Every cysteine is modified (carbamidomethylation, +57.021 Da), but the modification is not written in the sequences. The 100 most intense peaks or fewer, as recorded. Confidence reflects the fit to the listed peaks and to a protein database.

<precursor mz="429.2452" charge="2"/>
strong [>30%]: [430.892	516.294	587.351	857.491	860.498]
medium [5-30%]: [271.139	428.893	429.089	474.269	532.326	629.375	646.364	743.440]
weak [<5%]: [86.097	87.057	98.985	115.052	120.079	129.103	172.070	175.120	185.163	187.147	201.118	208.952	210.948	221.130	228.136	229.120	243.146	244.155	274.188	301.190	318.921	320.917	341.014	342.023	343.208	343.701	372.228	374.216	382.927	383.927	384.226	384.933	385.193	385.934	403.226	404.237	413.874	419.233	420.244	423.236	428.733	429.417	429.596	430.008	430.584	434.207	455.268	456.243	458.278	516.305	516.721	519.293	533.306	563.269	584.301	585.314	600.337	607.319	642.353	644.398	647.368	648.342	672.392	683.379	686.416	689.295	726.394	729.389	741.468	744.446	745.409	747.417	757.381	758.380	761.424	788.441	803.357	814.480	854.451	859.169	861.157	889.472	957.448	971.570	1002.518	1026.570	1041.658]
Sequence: VNGLAEVR, probability 85%
Mass error: -1.0 ppm | Bonds covered: 5 of 7 | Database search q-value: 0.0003 | Protein: Protease YdcP (ydcP_2, A0A5E6U6W4) | Location: 366-373 | Taxon: Pseudomonas fluorescens | Stretches of unproven order: V1-G3
Fragment matches:
  857.49 prec
  587.35 y5
  474.27 y4
  271.14 b3
  243.15 a3
  86.10 imm. L/I
  384.23 b4
  229.12 y4-NH3^2
  420.24 prec-H2O^2
  175.12 y1
  403.23 y3
  274.19 y2
  455.27 b5
  584.30 b6
  683.38 b7

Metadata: The sample material stems from Pseudomonas fluorescens. Pseudomonas fluorescens isolates from an apple packhouse that inhibit Listeria on solid media were profiled by whole-cell lysate proteomics to compare secretion system proteins, especially the type VI secretion system, among strains. Four strains were analysed. Recorded for this sample: material: cells; medium: BHI broth; time: 24 h growth; extract: whole-cell lysate, tryptic digest. Peptides were generated by digestion with trypsin. The mass spectrometer was TripleTOF 6600.